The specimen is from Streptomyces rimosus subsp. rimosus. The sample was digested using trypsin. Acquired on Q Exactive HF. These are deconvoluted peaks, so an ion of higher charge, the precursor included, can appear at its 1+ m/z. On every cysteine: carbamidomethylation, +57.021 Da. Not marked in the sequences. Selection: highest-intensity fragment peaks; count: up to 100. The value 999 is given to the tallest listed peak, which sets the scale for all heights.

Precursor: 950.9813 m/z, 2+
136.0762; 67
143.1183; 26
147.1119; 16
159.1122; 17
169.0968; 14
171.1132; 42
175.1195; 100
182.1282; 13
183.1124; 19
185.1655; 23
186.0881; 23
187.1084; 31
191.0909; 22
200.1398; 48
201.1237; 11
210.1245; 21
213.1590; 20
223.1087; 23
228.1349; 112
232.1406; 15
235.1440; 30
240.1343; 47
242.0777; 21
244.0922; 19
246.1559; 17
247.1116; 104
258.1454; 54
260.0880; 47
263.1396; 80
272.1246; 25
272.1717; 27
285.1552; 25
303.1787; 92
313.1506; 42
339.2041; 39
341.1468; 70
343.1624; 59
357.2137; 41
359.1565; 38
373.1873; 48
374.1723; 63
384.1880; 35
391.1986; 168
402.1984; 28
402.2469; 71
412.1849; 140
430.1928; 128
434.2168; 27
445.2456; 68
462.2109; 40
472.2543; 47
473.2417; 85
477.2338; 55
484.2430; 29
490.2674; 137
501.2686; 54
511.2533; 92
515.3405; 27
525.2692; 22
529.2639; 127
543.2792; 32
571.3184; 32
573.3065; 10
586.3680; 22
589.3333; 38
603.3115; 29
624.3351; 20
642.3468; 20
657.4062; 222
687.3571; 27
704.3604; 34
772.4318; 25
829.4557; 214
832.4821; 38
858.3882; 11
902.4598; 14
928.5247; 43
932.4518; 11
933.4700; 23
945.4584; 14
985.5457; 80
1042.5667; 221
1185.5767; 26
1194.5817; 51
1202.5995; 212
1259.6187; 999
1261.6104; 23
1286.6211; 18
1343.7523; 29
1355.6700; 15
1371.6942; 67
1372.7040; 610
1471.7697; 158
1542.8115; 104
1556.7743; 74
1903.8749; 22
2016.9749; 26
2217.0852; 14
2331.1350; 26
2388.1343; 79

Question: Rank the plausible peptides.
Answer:
#1 GDSVAVIGCGGVGDAAIVGAR, 99%

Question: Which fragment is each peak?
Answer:
175.1195: y1
246.1559: y2
303.1787: y3
402.2469: y4
586.3680: y6
657.4062: y7
772.4318: y8
829.4557: y9
928.5247: y10
985.5457: y11
1042.5667: y12
1202.5995: y13
1259.6187: y14
1372.7040: y15
1471.7697: y16
1542.8115: y17
260.0880: b3
359.1565: b4
430.1928: b5
529.2639: b6
642.3468: b7
1185.5767: y13-NH3
1355.6700: y15-NH3
242.0777: b3-H2O
341.1468: b4-H2O
412.1849: b5-H2O
511.2533: b6-H2O
624.3351: b7-H2O
402.1984: a5
501.2686: a6
143.1183: internal VA-CO
159.1122: internal SV-CO
169.0968: internal SV-H2O
171.1132: internal VA
185.1655: internal VI-CO
187.1084: internal SV
213.1590: internal VI
228.1349: internal VGA
240.1343: internal SVA-H2O
244.0922: internal GDA
258.1454: internal SVA
272.1246: internal VGD
343.1624: internal VGDA
357.2137: internal SVAV